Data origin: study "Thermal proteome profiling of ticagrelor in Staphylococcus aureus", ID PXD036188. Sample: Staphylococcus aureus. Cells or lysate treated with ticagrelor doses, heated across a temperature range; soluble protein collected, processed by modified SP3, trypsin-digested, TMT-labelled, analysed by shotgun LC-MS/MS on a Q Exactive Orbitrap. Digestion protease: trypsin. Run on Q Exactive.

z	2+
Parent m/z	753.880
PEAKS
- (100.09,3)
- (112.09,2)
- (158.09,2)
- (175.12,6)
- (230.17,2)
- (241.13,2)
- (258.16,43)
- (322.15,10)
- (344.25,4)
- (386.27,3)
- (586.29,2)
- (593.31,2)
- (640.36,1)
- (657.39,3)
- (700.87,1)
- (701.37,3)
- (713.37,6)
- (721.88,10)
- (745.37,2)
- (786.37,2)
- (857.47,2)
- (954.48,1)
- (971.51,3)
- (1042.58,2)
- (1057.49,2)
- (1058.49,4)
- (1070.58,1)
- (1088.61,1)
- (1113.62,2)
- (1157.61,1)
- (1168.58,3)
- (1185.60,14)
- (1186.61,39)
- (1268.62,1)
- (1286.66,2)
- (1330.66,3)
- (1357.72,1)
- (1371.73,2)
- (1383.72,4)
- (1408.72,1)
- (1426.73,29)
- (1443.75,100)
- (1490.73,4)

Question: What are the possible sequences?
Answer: [TMT6plex]-RAAEAENVDM[Oxidation]R (99%)

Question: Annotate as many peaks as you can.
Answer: 112.09 [immonium R-NH3]; 158.09 [y1-NH3]; 175.12 [y1]; 230.17 [cleaved tag]; 258.16 [y2-CH4SO]; 322.15 [y2]; 386.27 [b1]; 586.29 [y5-CH4SO]; 593.31 [b9²⁺]; 640.36 [b4-NH3]; 657.39 [b4]; 721.88 [parent-CH4SO²⁺]; 745.37 [parent-NH3²⁺]; 786.37 [y7-CH4SO]; 857.47 [b6]; 954.48 [b7-NH3]; 971.51 [b7]; 1042.58 [a8]; 1057.49 [y10-CH4SO]; 1070.58 [b8]; 1157.61 [a9]; 1168.58 [b9-NH3]; 1185.60 [b9]

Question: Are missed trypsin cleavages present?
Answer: The chain stayed uncut after R1, which makes 1.

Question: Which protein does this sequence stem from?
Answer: Translation initiation factor IF-2 (infB, P65133), residues 574 to 584.